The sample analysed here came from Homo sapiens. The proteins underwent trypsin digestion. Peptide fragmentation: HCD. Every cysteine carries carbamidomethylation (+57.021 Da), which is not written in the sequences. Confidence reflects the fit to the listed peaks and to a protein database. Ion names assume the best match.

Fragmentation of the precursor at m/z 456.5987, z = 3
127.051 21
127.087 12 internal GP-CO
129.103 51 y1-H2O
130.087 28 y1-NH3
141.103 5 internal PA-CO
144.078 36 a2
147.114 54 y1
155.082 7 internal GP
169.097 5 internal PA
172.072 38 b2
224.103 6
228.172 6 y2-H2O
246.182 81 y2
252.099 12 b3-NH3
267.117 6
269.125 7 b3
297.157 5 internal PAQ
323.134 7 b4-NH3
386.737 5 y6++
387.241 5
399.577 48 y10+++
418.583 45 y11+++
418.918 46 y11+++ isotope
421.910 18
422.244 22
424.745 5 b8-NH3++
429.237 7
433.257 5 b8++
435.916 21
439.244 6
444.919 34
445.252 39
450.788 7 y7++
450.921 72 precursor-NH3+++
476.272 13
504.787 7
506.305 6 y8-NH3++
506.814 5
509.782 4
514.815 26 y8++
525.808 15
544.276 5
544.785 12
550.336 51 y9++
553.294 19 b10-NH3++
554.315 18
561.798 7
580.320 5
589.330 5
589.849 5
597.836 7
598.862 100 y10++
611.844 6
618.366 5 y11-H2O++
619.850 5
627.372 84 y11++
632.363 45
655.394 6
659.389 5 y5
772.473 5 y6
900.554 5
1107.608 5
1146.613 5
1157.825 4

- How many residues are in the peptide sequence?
  12 amino acid residues.

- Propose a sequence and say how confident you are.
  NGPAQKLRQEVK
ID confidence: confident